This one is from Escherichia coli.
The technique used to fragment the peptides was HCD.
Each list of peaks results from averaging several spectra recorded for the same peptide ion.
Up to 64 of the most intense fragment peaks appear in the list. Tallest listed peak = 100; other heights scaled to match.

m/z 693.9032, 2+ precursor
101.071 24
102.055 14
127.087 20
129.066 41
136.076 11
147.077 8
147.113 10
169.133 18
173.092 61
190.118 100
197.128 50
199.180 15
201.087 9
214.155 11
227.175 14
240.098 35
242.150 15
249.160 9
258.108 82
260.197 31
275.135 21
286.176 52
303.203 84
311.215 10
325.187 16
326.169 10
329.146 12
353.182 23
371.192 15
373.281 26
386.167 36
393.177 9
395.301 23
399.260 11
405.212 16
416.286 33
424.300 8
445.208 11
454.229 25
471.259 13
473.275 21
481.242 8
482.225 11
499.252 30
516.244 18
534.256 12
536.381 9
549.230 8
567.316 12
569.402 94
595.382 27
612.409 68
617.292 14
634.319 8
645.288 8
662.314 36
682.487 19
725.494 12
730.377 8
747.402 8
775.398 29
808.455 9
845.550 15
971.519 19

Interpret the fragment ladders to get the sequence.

Given a precursor m/z of 693.9032 and a charge of 2+, the neutral mass equals 1385.792 Da.

Start at 19.018 (water plus a proton) and follow the y series from the C-terminus:
y1 190.118: +171.100 = K(+43.01)
y2 303.203: +113.085 = L/I
y3 416.286: +113.083 = L/I
y5 612.409: +196.123 = tentatively P + V, order unknown
y6 725.494: +113.085 = L/I
The gap from the last y ion to the whole peptide (MH+) is 661.31, which corresponds to a gap that this step does not resolve

b series, N-terminal residue first, counted from a proton (1.007):
b? 129.066: +128.059 = tentatively Q, or A + G, order unknown
b? 258.108: +129.042 = E
b? 386.167: +128.059 = Q
b? 499.252: +113.085 = L/I
b? 662.314: +163.062 = Y
b? 775.398: +113.084 = L/I
b? 971.519: +196.121 = tentatively P + V, order unknown
Final b -> MH+ less water: 397.27 = a gap that this step does not resolve

Sequence with mass gaps: [128.059 Da]EQLYL[196.121 Da]LLK[Carbamyl]. L stands for leucine or isoleucine, which have the same mass.

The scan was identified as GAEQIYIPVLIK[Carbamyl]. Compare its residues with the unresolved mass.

GA weighs 128.059, for the gap of 128.059.
PV weighs 196.121, for the gap of 196.121.
Total: 1385.792 Da calculated, 1385.792 Da from the precursor.

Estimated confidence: 99%
Annotation: 190.118 y1, 303.203 y2, 416.286 y3, 612.409 y5, 725.494 y6, 129.066 b2, 258.108 b3, 386.167 b4, 499.252 b5, 662.314 b6, 775.398 b7, 971.519 b9, 173.092 y1-NH3, 286.176 y2-NH3, 399.260 y3-NH3, 595.382 y5-NH3, 240.098 b3-H2O, 481.242 b5-H2O, 482.225 b5-NH3, 645.288 b6-NH3, 101.071 a2, 471.259 a5, 634.319 a6, 747.402 a7, 169.133 internal PV-CO, 197.128 internal PV, 199.180 internal LI-CO, 201.087 internal AE, 214.155 internal QI-CO, 227.175 internal LI, 242.150 internal QI, 329.146 internal AEQ, 353.182 internal EQI-H2O, 371.192 internal EQI, 405.212 internal QIY, 473.275 internal YIPV, 534.256 internal EQIY, 102.055 immonium E, 136.076 immonium Y